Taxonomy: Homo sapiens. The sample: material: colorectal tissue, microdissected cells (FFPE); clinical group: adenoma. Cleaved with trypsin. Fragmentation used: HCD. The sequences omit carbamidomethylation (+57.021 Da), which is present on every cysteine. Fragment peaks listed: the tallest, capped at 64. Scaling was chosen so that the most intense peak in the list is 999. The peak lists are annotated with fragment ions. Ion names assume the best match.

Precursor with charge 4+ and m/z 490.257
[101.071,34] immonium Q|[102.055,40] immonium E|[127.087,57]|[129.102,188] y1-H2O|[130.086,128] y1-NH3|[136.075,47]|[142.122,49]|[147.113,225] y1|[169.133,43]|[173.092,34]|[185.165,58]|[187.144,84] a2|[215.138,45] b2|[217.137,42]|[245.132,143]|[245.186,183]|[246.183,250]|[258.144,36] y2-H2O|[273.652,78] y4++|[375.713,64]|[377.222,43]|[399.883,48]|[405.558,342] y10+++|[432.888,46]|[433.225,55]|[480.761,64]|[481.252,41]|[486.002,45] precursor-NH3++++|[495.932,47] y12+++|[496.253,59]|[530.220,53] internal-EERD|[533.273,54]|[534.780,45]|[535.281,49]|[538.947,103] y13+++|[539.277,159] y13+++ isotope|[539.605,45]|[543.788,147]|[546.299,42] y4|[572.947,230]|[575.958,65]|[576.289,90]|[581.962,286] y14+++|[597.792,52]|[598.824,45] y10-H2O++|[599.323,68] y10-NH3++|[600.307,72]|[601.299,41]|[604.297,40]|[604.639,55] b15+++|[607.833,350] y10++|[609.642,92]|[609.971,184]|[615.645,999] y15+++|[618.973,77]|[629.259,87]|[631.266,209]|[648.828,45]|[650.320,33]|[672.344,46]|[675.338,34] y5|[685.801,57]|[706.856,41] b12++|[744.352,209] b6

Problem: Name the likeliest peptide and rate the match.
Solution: LTEERDQRIAAENREK (confidence 99%)